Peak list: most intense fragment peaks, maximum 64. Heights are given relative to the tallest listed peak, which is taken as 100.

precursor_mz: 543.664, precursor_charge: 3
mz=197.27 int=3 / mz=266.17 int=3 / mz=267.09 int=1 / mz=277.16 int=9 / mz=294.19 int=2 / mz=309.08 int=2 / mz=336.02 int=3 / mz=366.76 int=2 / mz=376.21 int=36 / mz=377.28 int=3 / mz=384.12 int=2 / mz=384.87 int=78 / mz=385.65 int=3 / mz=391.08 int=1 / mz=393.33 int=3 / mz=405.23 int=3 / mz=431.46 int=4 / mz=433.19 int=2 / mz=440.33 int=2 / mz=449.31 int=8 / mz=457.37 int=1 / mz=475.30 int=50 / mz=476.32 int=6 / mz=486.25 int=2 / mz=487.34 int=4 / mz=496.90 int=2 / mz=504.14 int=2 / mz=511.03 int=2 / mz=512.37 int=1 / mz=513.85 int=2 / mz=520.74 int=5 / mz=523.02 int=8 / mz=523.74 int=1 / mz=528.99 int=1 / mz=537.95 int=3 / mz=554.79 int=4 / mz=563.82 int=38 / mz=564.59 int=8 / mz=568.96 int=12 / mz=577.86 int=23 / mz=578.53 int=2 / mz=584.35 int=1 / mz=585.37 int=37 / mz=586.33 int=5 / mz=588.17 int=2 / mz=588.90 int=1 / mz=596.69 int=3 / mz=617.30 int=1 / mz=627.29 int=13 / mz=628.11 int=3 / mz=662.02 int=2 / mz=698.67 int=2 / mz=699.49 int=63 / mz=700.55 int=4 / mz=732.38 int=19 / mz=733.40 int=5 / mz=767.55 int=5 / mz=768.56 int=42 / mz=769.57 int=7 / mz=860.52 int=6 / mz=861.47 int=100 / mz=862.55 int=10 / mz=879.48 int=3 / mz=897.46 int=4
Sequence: [+229.1629]-QAGVFEPT[-18.0106]IVK[+229.1629], probable
Modified residues: a TMT 6/10/11-plex tag on the N-terminus, dehydration on T8 and a TMT 6/10/11-plex tag on K11
Calculated mass: 1627.9703 Da
Explained intensity: 68%
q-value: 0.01
Neutral mass: 1627.970 Da
Stretches of unproven order: Q1-G3, P7-I9
Fragment assignments: y1 = 376.21; y2 = 475.30; y5 = 768.56; y5++ = 384.87; y6 = 897.46; y6++ = 449.31; y7++ = 523.02; b3 = 486.25; b4 = 585.37; b5 = 732.38; b6 = 861.47; b9++ = 577.86; b10++ = 627.29; b9-H2O++ = 568.96; y1 isotope = 377.28; y2 isotope = 476.32; b4 isotope = 586.33; b5 isotope = 733.40; y5 isotope = 769.57; b6 isotope = 862.55

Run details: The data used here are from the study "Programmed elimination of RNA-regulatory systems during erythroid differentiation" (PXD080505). Species in the dataset: Homo sapiens and Mus musculus. The study asks how the CTLH (GID) ubiquitin ligase complex, directed by YPEL5, eliminates RNA-regulatory proteins during late erythropoiesis. These runs are the 12 basic reversed-phase fractions of one TMT-multiplexed proteomics experiment on sorted blood reticulocytes, apparently comparing mice deficient in UBE2H or MAEA (CTLH pathway components) with controls. Experimental condition: material: sorted blood reticulocytes; method: TMT multiplexed, SPS-MS3 with FAIMS; fraction: BPRP fraction 08. Digestion protease: trypsin. Acquired with CID fragmentation. Low-resolution MS/MS; allow 0.5 m/z on fragment masses.